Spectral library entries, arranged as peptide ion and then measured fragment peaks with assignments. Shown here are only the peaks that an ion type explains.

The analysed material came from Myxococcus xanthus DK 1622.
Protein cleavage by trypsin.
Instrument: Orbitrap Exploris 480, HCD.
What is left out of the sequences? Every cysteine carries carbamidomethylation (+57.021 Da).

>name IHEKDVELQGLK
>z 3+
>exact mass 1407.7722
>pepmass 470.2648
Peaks
251.150 (3300) "b(2)";
260.198 (436) "y(2)";
267.109 (1216) "internal-HE";
279.684 (411) "y(5)++";
299.173 (733) "internal-LQG";
312.162 (1190) "b(5)++";
317.219 (2169) "y(3)";
361.695 (807) "b(6)++";
373.171 (404) "internal-EKD";
380.195 (579) "b(3)";
395.204 (373) "internal-HEK";
426.218 (1173) "b(7)++";
427.266 (556) "y(4)-H2O";
428.254 (1407) "y(4)-NH3";
432.571 (10000) "y(11)+++";
445.278 (2019) "y(4)";
464.261 (1270) "parent-H2O+++";
482.761 (390) "b(8)++";
515.300 (560) "y(9)++";
546.791 (316) "b(9)++";
558.363 (3926) "y(5)";
566.786 (350) "b(10)-NH3++";
570.817 (2024) "y(10)-H2O++";
575.298 (748) "b(10)++";
579.822 (1956) "y(10)++";
605.303 (519) "b(5)-H2O";
623.316 (872) "b(5)";
639.342 (372) "y(11)-H2O++";
648.353 (5498) "y(11)++";
669.394 (590) "y(6)-H2O";
687.405 (3474) "y(6)";
722.386 (411) "b(6)";
786.471 (879) "y(7)";
851.424 (967) "b(7)";
901.498 (1446) "y(8)";
964.516 (301) "b(8)";
1029.605 (631) "y(9)";
1149.591 (494) "b(10)"
Match probability: 99%